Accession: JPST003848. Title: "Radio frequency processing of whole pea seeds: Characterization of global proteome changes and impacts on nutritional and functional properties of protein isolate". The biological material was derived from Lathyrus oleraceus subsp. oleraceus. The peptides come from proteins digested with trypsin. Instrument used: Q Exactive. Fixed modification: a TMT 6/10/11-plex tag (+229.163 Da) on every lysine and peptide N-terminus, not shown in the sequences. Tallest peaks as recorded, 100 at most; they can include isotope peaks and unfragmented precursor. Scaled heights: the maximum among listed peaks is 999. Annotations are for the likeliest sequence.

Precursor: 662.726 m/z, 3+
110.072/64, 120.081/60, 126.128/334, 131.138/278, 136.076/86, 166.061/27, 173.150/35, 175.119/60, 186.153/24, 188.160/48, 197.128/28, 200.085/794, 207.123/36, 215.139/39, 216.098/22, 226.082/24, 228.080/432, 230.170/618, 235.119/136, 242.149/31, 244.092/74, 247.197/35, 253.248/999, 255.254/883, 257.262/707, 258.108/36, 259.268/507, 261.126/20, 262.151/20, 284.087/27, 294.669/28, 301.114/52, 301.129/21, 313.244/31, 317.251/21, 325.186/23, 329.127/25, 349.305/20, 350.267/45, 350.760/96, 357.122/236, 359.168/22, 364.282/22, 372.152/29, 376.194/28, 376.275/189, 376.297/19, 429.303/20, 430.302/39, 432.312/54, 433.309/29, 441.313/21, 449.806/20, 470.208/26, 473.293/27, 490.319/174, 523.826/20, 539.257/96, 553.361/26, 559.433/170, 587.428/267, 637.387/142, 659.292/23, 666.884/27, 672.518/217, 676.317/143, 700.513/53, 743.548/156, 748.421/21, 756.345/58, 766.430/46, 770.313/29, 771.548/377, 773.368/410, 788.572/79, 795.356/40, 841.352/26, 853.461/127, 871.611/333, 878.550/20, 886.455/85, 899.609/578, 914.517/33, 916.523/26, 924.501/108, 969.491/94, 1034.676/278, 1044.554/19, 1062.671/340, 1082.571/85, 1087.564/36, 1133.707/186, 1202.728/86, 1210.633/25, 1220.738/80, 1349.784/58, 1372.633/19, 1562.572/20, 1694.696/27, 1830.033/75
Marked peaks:
120.081 F immonium
126.128 tag reporter
131.138 tag reporter
136.076 Y immonium
230.170 tag ion
350.760 b2^2+
376.275 y1
473.293 y2-NH3
490.319 y2
559.433 a1
587.428 b1
637.387 y3
666.884 b8-NH3^2+
672.518 a2
700.513 b2
743.548 a3
748.421 y4-H2O
766.430 y4
771.548 b3
853.461 y5
871.611 a4
899.609 b4
924.501 y6
1034.676 a5
1062.671 b5
1087.564 y7
1133.707 b6
1202.728 b7-H2O
1220.738 b7
1349.784 b8
Ranked matches: {"KIAQYASEFNK": "99%"}
Mods: only the fixed ones
Molecular formula: C83[13C]12H151N18[15N]3O24
Explained intensity: 43%
Source protein: thioredoxin-dependent peroxiredoxin (KIW84_072235, A0A9D4ZWX1)